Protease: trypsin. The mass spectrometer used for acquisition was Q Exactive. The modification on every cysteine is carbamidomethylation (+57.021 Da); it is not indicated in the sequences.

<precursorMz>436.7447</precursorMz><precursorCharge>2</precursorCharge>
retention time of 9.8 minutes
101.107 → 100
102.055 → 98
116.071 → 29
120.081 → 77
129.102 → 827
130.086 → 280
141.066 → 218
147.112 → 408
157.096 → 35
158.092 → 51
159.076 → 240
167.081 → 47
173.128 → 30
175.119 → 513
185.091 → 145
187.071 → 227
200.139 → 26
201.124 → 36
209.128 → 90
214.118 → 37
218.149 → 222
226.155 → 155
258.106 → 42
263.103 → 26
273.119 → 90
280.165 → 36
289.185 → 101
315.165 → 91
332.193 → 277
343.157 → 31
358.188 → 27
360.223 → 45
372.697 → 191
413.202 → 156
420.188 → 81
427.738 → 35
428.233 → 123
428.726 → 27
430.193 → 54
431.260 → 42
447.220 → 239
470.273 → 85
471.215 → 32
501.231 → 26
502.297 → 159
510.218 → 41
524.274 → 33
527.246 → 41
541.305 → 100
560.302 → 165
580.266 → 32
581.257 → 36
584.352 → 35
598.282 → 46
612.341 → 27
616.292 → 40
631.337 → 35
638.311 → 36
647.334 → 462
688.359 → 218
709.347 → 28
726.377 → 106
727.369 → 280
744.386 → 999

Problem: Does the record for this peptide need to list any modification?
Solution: No modifications to list.

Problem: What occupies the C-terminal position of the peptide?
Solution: Lysine (K)

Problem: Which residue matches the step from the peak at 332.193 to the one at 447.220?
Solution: The interval measures 115.027 and matches aspartate (D), residue mass 115.027.

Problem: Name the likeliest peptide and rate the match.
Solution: KPSIDNAK (prob. 0.99)

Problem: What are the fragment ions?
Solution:
744.386	y7
129.102	y1-H2O
647.334	y6
147.112	y1
130.086	y1-NH3
332.193	y3
447.220	y4
218.149	y2
372.697	y7++
560.302	y5
413.202	int(PSID)
226.155	b2
185.091	int(PS)
428.233	precursor-NH3++
726.377	b7
101.107	a1
315.165	y3-NH3
209.128	b2-NH3
430.193	y4-NH3
167.081	int(PS-H2O)
598.282	int(PSIDNA)
527.246	int(PSIDN)
201.124	y2-NH3
638.311	b6-NH3
157.096	int(PS-CO)
427.738	precursor-H2O++
524.274	b5-NH3
343.157	int(IDN)
709.347	b7-NH3
200.139	y2-H2O

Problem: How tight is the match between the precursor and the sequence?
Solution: Theoretical m/z = 436.7454, thus error = -1.7 ppm.